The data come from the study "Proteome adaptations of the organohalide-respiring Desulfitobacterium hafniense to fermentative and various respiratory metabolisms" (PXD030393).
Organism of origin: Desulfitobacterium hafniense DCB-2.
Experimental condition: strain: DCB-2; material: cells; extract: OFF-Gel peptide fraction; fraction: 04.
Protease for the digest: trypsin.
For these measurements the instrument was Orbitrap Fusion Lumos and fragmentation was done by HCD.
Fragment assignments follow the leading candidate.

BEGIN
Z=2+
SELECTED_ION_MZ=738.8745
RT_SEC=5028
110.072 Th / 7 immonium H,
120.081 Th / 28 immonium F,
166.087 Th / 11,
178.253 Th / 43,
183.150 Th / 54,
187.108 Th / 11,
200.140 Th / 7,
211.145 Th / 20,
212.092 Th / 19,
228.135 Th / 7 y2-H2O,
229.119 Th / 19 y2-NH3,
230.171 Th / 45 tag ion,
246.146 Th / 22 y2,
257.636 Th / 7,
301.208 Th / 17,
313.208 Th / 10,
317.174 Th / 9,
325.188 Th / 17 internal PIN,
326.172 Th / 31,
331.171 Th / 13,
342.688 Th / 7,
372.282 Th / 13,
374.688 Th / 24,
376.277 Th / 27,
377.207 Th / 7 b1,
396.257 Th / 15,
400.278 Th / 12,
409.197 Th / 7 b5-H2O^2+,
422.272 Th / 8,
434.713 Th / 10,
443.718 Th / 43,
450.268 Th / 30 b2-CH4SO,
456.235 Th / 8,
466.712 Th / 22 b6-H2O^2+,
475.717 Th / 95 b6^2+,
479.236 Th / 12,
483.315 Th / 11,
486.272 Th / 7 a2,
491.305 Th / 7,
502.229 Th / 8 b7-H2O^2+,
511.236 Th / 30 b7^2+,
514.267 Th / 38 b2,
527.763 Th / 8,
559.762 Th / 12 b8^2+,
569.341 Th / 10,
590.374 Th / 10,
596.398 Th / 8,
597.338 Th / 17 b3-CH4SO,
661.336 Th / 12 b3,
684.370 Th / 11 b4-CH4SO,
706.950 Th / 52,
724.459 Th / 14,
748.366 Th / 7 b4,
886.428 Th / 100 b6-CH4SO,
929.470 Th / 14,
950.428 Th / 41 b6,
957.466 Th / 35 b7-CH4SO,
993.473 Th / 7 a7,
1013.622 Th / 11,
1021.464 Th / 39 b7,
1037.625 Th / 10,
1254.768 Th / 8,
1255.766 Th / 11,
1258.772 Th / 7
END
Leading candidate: (+229.16)-M(+15.99)HFSSDAPINL - 98%
Mods: a TMT 6/10/11-plex tag on the N-terminus and oxidation on M1 | Formula: C62[13C]4H102N15[15N]O20S | Calculated mass: 1475.7282 Da | Intensity explained: 52% | Protein: Chaperone protein HtpG (htpG, Q24VT7) | Species: Desulfitobacterium hafniense | Precursor neutral mass: 1475.734 Da